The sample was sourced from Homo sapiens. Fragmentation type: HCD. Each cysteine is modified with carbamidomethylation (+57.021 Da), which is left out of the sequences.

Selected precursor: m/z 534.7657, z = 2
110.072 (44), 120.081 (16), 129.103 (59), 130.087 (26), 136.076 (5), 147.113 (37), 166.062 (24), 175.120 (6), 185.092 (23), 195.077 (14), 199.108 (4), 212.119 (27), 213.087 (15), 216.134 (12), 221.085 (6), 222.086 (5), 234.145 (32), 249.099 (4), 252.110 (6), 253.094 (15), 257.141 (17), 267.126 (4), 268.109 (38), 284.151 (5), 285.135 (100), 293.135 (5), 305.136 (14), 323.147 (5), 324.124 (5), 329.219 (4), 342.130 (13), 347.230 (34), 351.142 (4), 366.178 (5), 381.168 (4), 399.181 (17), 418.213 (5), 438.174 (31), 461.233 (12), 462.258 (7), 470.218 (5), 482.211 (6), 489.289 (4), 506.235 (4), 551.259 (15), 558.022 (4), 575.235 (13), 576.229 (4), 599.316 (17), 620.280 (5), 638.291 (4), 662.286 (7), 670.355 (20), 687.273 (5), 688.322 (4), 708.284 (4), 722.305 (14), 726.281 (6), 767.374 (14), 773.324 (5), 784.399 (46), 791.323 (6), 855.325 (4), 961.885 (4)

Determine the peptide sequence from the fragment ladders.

Precursor: m/z 534.7657; charge: 2+; neutral mass: 1067.517 Da.

Stepping through the y ions from the C-terminus, beginning from water plus a proton (19.018):
y1 147.113: +128.095 = K
y2 234.145: +87.032 = S
y3 347.230: +113.085 = L/I
y4 462.258: +115.028 = D
y5 599.316: +137.058 = H
y6 670.355: +71.039 = A
y7 784.399: +114.044 = N
Gap between the last y ion and the whole peptide (MH+): 284.13 = possibly F + H

Beginning at a proton (1.007), read the b ions from the N-terminus:
b2 285.135: +284.128 = possibly F + H
b3 399.181: +114.046 = N
b4 470.218: +71.037 = A
b6 722.305: +252.087 = possibly D + H
Gap between the last b ion and the whole peptide (MH+, less water): 328.21 = an unresolved gap

Combined: <284.128>NAHDLSK. These steps give only the mass of each gap. L stands for leucine or isoleucine, which have the same mass.

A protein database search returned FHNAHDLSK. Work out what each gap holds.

The gap of 284.128 is FH, calculated 284.127.
Whole peptide: calculated 1067.515 Da, measured 1067.517.

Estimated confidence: very high, 99%
Labelled peaks: {"110.072": "Imm-H", "120.081": "Imm-F", "129.103": "y1-H2O", "130.087": "y1-NH3", "147.113": "y1", "216.134": "y2-H2O", "234.145": "y2", "252.110": "internal-HN", "253.094": "internal-HD", "257.141": "a2", "267.126": "b2-H2O", "285.135": "b2", "323.147": "internal-HNA", "329.219": "y3-H2O", "347.230": "y3", "366.178": "internal-HDL", "381.168": "b3-H2O", "399.181": "b3", "438.174": "internal-NAHD", "461.233": "y8++", "462.258": "y4", "470.218": "b4", "599.316": "y5", "670.355": "y6", "722.305": "b6", "767.374": "y7-NH3", "784.399": "y7"}